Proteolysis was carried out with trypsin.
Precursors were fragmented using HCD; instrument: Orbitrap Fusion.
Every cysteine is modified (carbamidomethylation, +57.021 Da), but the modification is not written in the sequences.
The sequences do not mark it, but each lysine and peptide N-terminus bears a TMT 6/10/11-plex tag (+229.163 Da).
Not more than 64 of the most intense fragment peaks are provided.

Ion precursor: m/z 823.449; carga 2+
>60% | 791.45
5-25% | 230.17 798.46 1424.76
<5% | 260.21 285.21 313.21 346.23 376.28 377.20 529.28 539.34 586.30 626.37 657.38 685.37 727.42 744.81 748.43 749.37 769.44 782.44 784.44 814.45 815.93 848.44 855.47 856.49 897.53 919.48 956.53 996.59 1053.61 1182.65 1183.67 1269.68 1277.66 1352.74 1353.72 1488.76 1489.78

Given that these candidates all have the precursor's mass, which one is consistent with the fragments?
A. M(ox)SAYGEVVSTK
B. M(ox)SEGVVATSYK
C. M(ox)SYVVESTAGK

Choice B (M(ox)SEGVVATSYK). Matched b and y fragment ions: 4 for A, 14 for B and 4 for C.

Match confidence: firm
Peak assignments: tag ion (230.17), y1 (376.28), b1 (377.20), b3-CH4SO (529.28), y2 (539.34), b4-CH4SO (586.30), y3 (626.37), b5-CH4SO (685.37), y4 (727.42), b5 (749.37), b6-CH4SO (784.44), p-CH4SO(2+) (791.45), y5 (798.46), p-H2O(2+) (814.45), b6 (848.44), b7-CH4SO (855.47), y6 (897.53), b7 (919.48), y7 (996.59), y8 (1053.61), y9 (1182.65), y10 (1269.68)